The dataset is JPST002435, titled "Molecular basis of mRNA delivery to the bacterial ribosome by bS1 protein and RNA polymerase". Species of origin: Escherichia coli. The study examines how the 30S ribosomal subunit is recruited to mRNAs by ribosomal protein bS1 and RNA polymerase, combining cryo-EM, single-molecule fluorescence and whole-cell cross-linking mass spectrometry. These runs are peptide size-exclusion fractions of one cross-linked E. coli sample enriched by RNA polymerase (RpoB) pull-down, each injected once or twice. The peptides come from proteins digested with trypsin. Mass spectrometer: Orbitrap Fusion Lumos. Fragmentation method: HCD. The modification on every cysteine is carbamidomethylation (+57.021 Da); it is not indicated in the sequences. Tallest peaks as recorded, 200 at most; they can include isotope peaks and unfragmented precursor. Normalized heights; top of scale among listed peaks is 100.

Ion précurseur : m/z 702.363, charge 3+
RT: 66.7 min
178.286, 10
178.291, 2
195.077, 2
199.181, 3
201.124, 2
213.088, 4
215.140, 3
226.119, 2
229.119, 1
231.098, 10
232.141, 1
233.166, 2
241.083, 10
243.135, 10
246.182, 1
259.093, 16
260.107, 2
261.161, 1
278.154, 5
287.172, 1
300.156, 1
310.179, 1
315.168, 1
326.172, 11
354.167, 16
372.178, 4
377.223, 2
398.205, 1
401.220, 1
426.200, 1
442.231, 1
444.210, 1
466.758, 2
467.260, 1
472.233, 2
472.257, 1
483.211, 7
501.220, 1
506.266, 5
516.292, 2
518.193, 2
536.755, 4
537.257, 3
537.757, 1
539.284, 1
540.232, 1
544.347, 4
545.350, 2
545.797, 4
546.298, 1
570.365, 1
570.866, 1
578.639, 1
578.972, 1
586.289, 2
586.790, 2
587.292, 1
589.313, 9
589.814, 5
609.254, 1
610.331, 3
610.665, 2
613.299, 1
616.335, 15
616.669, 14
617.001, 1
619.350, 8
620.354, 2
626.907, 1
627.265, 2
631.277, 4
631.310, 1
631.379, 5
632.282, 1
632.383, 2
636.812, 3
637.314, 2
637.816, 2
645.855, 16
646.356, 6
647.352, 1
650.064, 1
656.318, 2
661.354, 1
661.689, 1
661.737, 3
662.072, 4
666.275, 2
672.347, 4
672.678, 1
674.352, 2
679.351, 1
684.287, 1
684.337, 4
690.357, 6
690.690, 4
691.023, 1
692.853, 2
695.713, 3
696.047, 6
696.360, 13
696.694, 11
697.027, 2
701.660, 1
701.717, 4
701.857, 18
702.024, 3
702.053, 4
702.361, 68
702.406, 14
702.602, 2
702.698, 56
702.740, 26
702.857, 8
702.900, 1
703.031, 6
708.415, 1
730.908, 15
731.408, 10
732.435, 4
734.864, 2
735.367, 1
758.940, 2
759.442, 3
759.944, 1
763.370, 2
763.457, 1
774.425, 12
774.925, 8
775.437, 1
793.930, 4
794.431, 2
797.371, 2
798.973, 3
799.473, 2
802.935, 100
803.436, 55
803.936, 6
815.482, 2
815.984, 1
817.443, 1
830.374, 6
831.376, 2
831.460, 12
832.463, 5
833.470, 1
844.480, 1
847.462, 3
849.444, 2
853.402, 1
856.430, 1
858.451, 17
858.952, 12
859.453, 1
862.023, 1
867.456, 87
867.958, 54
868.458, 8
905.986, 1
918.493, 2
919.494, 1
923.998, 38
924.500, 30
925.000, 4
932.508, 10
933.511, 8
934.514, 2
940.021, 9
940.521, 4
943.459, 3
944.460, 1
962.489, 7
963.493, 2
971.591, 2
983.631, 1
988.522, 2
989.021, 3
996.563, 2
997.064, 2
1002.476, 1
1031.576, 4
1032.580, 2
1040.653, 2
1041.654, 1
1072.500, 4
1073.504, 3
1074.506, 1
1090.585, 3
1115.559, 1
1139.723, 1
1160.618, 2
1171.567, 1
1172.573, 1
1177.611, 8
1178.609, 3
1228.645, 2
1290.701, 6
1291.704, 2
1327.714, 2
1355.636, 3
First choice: unknown
Measured neutral mass: 2104.067 Da